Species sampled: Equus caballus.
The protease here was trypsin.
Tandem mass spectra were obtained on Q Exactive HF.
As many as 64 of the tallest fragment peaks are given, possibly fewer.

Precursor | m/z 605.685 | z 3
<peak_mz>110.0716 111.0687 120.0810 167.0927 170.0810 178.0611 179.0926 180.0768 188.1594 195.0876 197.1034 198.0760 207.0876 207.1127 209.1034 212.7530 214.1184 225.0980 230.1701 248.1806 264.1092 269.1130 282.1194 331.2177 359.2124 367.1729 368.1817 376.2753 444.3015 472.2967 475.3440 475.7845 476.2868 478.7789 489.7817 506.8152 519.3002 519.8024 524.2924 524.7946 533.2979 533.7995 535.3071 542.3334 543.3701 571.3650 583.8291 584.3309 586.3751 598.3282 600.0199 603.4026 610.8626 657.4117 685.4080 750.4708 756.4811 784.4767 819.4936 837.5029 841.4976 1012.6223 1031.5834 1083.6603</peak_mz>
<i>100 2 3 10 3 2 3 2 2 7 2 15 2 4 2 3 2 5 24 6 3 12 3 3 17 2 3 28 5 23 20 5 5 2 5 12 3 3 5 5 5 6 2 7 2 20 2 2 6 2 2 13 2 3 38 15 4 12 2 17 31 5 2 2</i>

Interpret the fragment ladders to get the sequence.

Converting the precursor at m/z 605.685 (3+) to neutral mass gives 1814.033 Da.

Starting from water plus a proton (19.018), the y series reads from the C-terminus:
y1 376.2753: +357.2575 = K(+229.16)
y2 475.3440: +99.0687 = V
y3 603.4026: +128.0586 = Q
y4 750.4708: +147.0682 = F
y5 837.5029: +87.0321 = S
y7 1031.5834: +194.0805 = maybe G + H; order not shown
From the last y ion to the whole peptide (MH+): 783.46 = a gap (residues unknown)

b ladder from the N-terminus, baseline proton = 1.007:
b1 359.2124: +358.2051 = E with the terminal +229.16
b2 472.2967: +113.0843 = L/I
b3 571.3650: +99.0683 = V
b4 685.4080: +114.0430 = N
b5 784.4767: +99.0687 = V
b6 841.4976: +57.0209 = G

Between the cleavages of b 841.4976 and y 837.5029, by the precursor mass: 137.05 = H

It matches (tmt)-EIVNVGHSFQVK(tmt), which is 1814.046 Da by calculation. Telling L from I takes more than these masses.

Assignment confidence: 99%
Peak assignments: 110.07 [imm. H] | 685.41 [b(4)] | 841.50 [b(6)] | 376.28 [y(1)] | 230.17 [cleaved tag] | 472.30 [b(2)] | 475.34 [y(2)] | 571.37 [b(3)] | 837.50 [y(5)] | 359.21 [b(1)] | 750.47 [y(4)] | 603.40 [y(3)] | 784.48 [b(5)] | 167.09 [internal GH-CO] | 195.09 [internal GH] | 533.80 [b(8)²⁺ iso1] | 586.38 [y(3)-NH3] | 533.30 [b(8)²⁺] | 444.30 [a(2)] | 225.10 [internal HS] | 524.79 [b(8)-H2O²⁺ iso1] | 489.78 [b(7)²⁺] | 524.29 [b(8)-H2O²⁺] | 756.48 [a(5)] | 282.12 [internal GHS] | 331.22 [a(1)] | 120.08 [imm. F] | 657.41 [a(4)] | 264.11 [internal GHS-H2O] | 543.37 [a(3)] | 214.12 [internal VN] | 819.49 [y(5)-H2O] | 478.78 [y(6)-H2O²⁺] | 207.09 [internal HS-H2O] | 197.10 [internal HS-CO] | 1031.58 [y(7)]